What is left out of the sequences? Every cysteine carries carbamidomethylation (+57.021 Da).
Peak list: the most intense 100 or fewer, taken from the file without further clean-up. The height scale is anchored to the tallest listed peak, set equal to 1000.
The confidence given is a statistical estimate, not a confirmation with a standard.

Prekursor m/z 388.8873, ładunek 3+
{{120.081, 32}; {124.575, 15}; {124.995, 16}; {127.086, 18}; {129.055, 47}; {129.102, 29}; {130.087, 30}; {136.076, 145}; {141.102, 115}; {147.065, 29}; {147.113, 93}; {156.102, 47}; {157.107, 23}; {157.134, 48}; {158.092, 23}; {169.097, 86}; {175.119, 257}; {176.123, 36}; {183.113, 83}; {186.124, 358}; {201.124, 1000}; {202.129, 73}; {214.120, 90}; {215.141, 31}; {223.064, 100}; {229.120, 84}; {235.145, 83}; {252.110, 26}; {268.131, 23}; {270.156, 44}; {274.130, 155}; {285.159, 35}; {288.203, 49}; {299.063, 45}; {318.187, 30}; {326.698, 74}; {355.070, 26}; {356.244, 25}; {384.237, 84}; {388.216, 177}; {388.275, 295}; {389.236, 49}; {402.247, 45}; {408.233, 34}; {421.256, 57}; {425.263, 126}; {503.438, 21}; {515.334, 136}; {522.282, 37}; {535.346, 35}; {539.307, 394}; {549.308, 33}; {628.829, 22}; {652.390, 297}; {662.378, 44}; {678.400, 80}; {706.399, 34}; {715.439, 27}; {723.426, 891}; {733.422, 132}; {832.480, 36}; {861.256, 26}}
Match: DLNVALNHLR
ID confidence: confident
Modifications: none; Molecular formula: C50H85N17O15; Calculated monoisotopic mass: 1163.6411 Da; Error: -0.9 ppm; Share of listed intensity explained: 60%; Backbone bonds with an ion: 7 of 9; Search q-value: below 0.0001; Protein match: non-specific serine/threonine protein kinase (LOC113508742, A0A7E5X328); Location: 752-761; Species: Trichoplusia ni
Identified fragments:
201.124 → a2
723.426 → y6
539.307 → y4
186.124 → int NV-28
652.390 → y5
175.119 → y1
425.263 → y3
214.120 → int NV
229.120 → b2
326.698 → y5(2+)
202.129 → a2 13C
288.203 → y2
270.156 → y4(2+)
522.282 → y4-17
176.123 → y1 13C
706.399 → y6-17
408.233 → y3-17
318.187 → y5-17(2+)
252.110 → int NH
157.107 → y1-18
158.092 → y1-17

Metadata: The study covers Spodoptera frugiperda and Trichoplusia ni. Sample conditions: strain: High Five; material: cells; extract: tryptic peptides, high pH reversed-phase prefractionated; method: MaxQuant Andromeda peak list, HCD FTMS. For digestion, trypsin was used. Multiply charged fragments may be listed at their singly charged m/z, since the data were charge-deconvoluted.